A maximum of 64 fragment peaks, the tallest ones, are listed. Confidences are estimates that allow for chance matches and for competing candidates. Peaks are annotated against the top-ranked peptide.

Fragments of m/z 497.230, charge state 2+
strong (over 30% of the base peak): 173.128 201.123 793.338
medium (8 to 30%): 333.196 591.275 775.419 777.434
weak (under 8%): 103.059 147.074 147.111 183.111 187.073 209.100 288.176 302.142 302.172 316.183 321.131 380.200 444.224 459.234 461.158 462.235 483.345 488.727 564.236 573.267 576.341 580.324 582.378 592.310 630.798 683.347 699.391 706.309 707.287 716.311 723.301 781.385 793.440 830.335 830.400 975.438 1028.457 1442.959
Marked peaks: 147.111 y1, 333.196 y2, 462.235 y3, 591.275 y4, 706.309 y5, 793.338 y6, 201.123 b2, 444.224 y3-H2O, 573.267 y4-H2O, 183.111 b2-H2O, 173.128 a2
Candidate peptides:
- SLSDEEWK: firm, 99%
Formula: C43H64N10O17
Calculated monoisotopic mass: 992.4451 Da
Bond coverage: 6 of 7
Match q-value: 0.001
Measured neutral mass: 992.445 Da

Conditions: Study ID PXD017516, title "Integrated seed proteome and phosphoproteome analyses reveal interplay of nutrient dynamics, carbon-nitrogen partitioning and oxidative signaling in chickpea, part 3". In terms of species, the sample is from Cicer arietinum. Phosphoproteome study of chickpea seeds across three sequential developmental phases (nutrient synthesis, accumulation and utilization), spanning the photoheterotrophic developing seed to mature and germinating seeds. TiO2-enriched phosphopeptides from each phase were analysed in triplicate. Enzymatic digestion was performed using trypsin. Acquired on TripleTOF 6600.